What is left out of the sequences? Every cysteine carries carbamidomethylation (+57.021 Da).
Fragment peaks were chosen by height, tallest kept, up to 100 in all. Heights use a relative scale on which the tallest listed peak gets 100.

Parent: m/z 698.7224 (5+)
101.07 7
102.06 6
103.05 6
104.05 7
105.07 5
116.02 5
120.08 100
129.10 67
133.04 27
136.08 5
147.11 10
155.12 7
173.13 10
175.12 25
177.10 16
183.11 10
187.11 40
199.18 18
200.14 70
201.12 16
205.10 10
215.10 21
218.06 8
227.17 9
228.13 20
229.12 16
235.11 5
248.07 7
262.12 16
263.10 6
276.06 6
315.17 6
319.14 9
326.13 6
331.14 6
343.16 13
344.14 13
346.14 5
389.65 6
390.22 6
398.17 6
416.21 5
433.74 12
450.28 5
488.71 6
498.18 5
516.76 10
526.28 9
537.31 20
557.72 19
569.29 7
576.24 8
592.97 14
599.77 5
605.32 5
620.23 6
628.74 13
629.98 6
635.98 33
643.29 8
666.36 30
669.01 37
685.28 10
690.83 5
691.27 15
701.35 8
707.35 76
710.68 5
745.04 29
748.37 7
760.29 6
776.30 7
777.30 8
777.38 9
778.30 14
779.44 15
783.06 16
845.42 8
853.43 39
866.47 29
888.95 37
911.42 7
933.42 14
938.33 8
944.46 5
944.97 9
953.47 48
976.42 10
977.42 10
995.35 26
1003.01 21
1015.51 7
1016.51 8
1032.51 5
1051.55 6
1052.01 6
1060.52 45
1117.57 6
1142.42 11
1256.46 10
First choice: AKDTCDSCGFNIDVEAPRQDASGQSLESFKR at M+1
Estimated probability: 0.90
Modified residues: only the fixed ones | Chemical formula: C143H226N44O54S2 | Monoisotopic mass: 3487.5732 Da | Bond coverage: 23 of 30 | Protein match: Myosin-binding protein C, fast-type (MYBPC2, Q14324) | Species: Homo sapiens
Fragment matches: Imm-Q at 101.07; Imm-E at 102.06; Imm-F at 120.08; Imm-C(cam) at 133.04; internal-SL-CO at 173.13; y1 at 175.12; internal-GF-CO at 177.10; b2-NH3 at 183.11; internal-DV-CO at 187.11; b2 at 200.14; internal-SL at 201.12; internal-GF at 205.10; internal-DV at 215.10; internal-CG at 218.06; internal-NI at 228.13; internal-ID at 229.12; internal-SF at 235.11; internal-SC at 248.07; internal-FN at 262.12; internal-CD at 276.06; b3 at 315.17; internal-GFN at 319.14; internal-DVE-H2O at 326.13; internal-NID at 343.16; internal-DVE at 344.14; b6++ at 346.14; b7++ at 389.65; y6++ at 390.22; b4 at 416.21; y7++ at 433.74; y3 at 450.28; b9++ at 498.18; y9++ at 526.28; y4 at 537.31; y15+++ at 569.29; b5 at 576.24; y16+++ at 592.97; y11++ at 605.32; b11++ at 628.74; y17+++ at 635.98; y5 at 666.36; y18+++ at 669.01; b12++ at 685.28; b6 at 691.27; y19+++ at 707.35; y20+++ at 745.04; b7-H2O at 760.29; b7 at 778.30; y6 at 779.44; y21+++ at 783.06; y15++ at 853.43; y7 at 866.47; y16++ at 888.95; b8 at 938.33; y17-H2O++ at 944.46; y17-NH3++ at 944.97; y17++ at 953.47; b9 at 995.35; y18++ at 1003.01; y9 at 1051.55; y19-NH3++ at 1052.01; y19++ at 1060.52; b10 at 1142.42; b11 at 1256.46

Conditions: Organism of origin: Homo sapiens. Sample conditions: method: strong cation exchange fractionation; extract: strong cation exchange peptide fraction; fraction: SCX fraction 5. Protease: trypsin. Frag. method: HCD.